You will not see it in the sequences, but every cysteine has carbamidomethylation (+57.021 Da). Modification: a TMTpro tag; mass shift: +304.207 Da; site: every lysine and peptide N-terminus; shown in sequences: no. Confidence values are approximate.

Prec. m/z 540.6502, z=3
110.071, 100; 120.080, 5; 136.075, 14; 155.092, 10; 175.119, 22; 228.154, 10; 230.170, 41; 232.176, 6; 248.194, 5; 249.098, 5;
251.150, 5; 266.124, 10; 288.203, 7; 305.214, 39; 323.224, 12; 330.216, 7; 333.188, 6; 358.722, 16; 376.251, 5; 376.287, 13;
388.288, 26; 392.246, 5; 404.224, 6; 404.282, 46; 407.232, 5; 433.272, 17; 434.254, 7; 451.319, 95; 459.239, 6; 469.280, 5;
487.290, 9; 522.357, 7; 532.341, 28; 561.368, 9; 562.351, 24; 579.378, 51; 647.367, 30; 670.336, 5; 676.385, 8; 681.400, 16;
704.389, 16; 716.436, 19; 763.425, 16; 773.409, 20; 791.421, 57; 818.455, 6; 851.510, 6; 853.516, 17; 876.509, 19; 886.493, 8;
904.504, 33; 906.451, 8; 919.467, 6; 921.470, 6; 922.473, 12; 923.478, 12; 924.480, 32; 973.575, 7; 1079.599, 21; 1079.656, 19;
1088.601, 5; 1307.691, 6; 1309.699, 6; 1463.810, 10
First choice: VQN[+0.9840]GSLHQK
Probability correct: 0.50
Also possible: VQN[+0.9840]GSIHQK (confidence 0.50)
Ions assigned for the first candidate: 110.071: H immonium; 451.319: y1; 791.421: b5; 579.378: y2; 404.282: b1; 305.214: tag ion; 904.504: b6; 647.367: b3; 532.341: b2; 562.351: y2-NH3; 773.409: b5-H2O; 716.436: y3; 876.509: a6; 704.389: b4; 763.425: a5; 358.722: y3 2+; 376.287: a1; 266.124: internal HQ; 487.290: y6 2+; 561.368: y2-H2O; 886.493: b6-H2O; 973.575: y6; 251.150: internal LH; 1088.601: y7

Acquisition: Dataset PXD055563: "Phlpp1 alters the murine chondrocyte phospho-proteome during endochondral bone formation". Biological source: Mus musculus. Experimental condition: material: chondrocytes; extract: total protein (unenriched); fraction: 04. The protease used was trypsin. Measurements were performed with Orbitrap Fusion Lumos as the instrument.